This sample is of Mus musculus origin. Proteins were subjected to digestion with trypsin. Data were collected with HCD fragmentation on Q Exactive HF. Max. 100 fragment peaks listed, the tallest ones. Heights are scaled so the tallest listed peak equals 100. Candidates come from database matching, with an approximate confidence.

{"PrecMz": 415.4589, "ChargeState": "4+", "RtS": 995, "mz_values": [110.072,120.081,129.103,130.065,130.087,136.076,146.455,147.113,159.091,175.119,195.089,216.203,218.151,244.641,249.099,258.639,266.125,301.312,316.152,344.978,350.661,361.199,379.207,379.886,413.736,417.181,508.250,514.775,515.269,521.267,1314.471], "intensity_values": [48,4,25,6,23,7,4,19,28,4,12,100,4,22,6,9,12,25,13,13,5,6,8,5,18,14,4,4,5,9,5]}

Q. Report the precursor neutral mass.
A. Multiplying (m/z − 1.00728) by 4 gives a neutral mass of 1657.806 Da.

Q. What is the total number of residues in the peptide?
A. 13 residues in total.

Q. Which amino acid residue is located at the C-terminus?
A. It is lysine (K).

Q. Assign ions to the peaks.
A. 147.113 -> y1 +K, 413.736 -> y6++, 514.775 -> y8++ +SD, 266.125 -> b2 +HQ, 379.207 -> b3 +I, 258.639 -> b4++ +H, 316.152 -> b5++ +D, 417.181 -> b7++ +SD, 129.103 -> y1-H2O, 130.087 -> y1-NH3, 249.099 -> b2-NH3, 361.199 -> b3-H2O, 350.661 -> b6-H2O++, 110.072 -> imm H, 159.091 -> imm W

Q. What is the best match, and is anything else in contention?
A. HQIHDSDVRHTWK - 99%

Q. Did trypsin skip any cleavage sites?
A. The enzyme failed to cut after R9, giving a count of 1.

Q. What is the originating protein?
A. Plexin-A1 (Plxna1, P70206), residues 1727 to 1739.

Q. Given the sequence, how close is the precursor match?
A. A theoretical m/z of 415.4591 puts the error at -0.5 ppm.

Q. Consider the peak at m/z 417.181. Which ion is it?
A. What appears at m/z 417.181 is b7++, namely the first 7 residues (HQIHDSD), charge 2+.